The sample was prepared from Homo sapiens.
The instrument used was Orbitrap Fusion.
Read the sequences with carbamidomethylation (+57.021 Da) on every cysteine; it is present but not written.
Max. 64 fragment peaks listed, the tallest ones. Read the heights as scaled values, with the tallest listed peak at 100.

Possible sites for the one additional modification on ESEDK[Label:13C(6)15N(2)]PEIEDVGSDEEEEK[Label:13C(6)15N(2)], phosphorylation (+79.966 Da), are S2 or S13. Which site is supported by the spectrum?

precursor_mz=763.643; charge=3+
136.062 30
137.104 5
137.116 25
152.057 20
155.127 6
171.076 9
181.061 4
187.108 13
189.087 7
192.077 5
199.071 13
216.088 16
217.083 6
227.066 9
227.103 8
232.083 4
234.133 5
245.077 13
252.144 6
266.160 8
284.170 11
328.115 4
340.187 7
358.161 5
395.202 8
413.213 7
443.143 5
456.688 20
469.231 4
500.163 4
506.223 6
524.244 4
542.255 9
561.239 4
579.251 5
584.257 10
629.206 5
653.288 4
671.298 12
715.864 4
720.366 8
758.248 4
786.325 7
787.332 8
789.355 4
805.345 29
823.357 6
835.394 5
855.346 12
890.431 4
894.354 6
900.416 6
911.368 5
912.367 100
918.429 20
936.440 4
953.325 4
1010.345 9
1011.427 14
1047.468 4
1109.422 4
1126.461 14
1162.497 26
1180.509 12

b2 at 217.083, y8 at 1010.345 and b10 at 1180.509 can be matched with the modification on S13, but not with it on S2. S13 bears the modification, and the peptide is ESEDK[Label:13C(6)15N(2)]PEIEDVGS[Phospho]DEEEEK[Label:13C(6)15N(2)].

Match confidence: 99%
Explained peaks:
* 912.367 = y8-H3PO4
* 805.345 = b7-H2O
* 1162.497 = b10-H2O
* 137.116 = y1-H2O
* 456.688 = y8-H3PO4^2+
* 918.429 = b8-H2O
* 1126.461 = y10-H3PO4
* 245.077 = internal-ED
* 199.071 = b2-H2O
* 1180.509 = b10
* 855.346 = y7-H3PO4
* 671.298 = y5
* 284.170 = y2
* 584.257 = internal-PEIED
* 1010.345 = y8
* 227.066 = internal-ED-H2O
* 542.255 = y4
* 395.202 = y3-H2O
* 227.103 = internal-PE
* 266.160 = y2-H2O
* 786.325 = y6
* 413.213 = y3
* 189.087 = a2
* 340.187 = internal-PEI
* 217.083 = b2
* 506.223 = y9-H3PO4^2+
* 155.127 = y1
* 823.357 = b7
* 252.144 = internal-DK[Label:13C(6)15N(2)]
* 358.161 = internal-IED
* 443.143 = b4-H2O
* 579.251 = b5-H2O
* 328.115 = b3-H2O
* 653.288 = y5-H2O
* 469.231 = internal-PEIE
* 936.440 = b8
* 1109.422 = y9
* 1047.468 = b9-H2O
* 953.325 = y7
* 524.244 = y4-H2O